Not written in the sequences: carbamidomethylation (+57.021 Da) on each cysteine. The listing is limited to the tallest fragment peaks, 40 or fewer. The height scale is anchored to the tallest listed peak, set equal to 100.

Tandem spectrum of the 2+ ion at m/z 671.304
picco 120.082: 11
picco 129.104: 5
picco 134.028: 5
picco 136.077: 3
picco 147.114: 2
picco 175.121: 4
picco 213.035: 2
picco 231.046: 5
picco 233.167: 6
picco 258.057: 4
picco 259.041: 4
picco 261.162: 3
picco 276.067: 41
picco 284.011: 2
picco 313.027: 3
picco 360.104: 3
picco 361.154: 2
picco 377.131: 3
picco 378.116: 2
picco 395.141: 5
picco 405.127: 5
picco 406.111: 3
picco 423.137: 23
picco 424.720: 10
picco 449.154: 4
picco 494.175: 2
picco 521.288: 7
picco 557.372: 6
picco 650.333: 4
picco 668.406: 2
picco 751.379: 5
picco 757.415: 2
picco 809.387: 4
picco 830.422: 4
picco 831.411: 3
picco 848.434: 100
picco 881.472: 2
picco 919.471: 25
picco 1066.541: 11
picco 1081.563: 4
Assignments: immonium F (120.082), y1 (175.121), b2-H2O (258.057), b2-NH3 (259.041), b2 (276.067), a3 (395.141), b3-H2O (405.127), b3-NH3 (406.111), b3 (423.137), y7 2+ (424.720), b4 (494.175), y4 (521.288), y5 (650.333), y6 (751.379), y7-H2O (830.422), y7-NH3 (831.411), y7 (848.434), y8 (919.471), y9 (1066.541)
Best candidate: CN(deam)FAPTEAFQR
Reliability: 0.99
Molecular formula: C58H84N16O19S | Monoisotopic mass: 1340.5819 Da | Intensity explained: 80% | Source protein: Alpha-N-acetylneuraminate alpha-2,8-sialyltransferase ST8SIA3 (ST8SIA3, O43173) | Position in protein: 189-199 | Organism: Homo sapiens

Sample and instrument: Source species: Homo sapiens. Proteolytic enzyme: trypsin. Frag. method: HCD.